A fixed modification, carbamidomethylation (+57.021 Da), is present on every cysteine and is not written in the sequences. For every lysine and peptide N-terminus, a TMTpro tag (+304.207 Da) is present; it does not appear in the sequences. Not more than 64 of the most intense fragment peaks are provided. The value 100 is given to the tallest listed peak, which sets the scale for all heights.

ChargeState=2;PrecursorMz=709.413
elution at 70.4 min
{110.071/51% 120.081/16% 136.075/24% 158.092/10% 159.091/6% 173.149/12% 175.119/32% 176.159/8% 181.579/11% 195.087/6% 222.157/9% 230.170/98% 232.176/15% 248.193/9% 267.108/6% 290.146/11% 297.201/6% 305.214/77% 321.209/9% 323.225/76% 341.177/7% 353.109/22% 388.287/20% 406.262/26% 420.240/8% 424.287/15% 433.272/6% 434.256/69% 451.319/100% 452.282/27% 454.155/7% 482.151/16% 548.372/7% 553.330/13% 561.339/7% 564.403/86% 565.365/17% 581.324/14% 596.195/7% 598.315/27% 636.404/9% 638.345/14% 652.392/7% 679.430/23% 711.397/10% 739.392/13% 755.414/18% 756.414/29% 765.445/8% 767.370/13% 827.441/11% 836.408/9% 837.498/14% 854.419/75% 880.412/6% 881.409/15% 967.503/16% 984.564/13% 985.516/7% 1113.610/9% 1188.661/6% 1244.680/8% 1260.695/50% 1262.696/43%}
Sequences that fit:
* EFGTN(+0.98)IK [almost certain]
Chemical formula: C52[13C]14H106N10[15N]4O19; Matched intensity: 42%; Cleavages seen: 6 of 6; Protein: Endoplasmin (Hsp90b1, P08113); Protein's organism: Mus musculus
Labelled peaks: 120.081 = imm. F | 305.214 = whole tag | 406.262 = a1 | 434.256 = b1 | 451.319 = y1 | 553.330 = a2 | 564.403 = y2 | 581.324 = b2 | 638.345 = b3 | 679.430 = y3 | 711.397 = a4 | 739.392 = b4 | 836.408 = b5-H2O | 837.498 = y5 | 854.419 = b5 | 967.503 = b6 | 984.564 = y6

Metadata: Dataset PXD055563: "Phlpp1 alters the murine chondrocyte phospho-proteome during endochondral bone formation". Taxon: Mus musculus. Conditions of this sample: material: chondrocytes; extract: total protein (unenriched); fraction: 01. Protein digestion was performed with trypsin. Acquisition was done on Orbitrap Fusion Lumos.